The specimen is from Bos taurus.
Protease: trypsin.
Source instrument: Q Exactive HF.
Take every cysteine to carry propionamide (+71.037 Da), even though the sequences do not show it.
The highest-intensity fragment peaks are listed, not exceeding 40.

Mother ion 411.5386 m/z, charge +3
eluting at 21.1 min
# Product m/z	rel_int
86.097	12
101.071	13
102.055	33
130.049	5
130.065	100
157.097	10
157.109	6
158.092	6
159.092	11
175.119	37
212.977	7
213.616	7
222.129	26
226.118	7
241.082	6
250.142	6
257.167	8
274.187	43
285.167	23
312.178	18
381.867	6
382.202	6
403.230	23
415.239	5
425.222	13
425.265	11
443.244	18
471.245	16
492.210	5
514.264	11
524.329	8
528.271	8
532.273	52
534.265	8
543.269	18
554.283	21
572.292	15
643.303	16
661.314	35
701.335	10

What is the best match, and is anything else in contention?
RQWTEEEVR
Confidence: 0.99
Alternatives: n/a

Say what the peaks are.
175.119 -> y(1), 274.187 -> y(2), 403.230 -> y(3), 532.273 -> y(4), 661.314 -> y(5), 285.167 -> b(2), 471.245 -> b(3), 572.292 -> b(4), 701.335 -> b(5), 157.109 -> y(1)-18, 158.092 -> y(1)-17, 514.264 -> y(4)-18, 643.303 -> y(5)-18, 554.283 -> b(4)-18, 101.071 -> imm Q, 102.055 -> imm E, 159.092 -> imm W

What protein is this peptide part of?
Dipeptidase 1 (DPEP1, Q3SZM7), residues 331 to 339.

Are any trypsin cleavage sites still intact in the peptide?
1 altogether: after R1.

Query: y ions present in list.
y1, y2, y3, y4 and y5.

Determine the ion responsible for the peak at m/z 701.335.
m/z 701.335 is labelled b(5), which refers to the first 5 residues (RQWTE), charge 1+.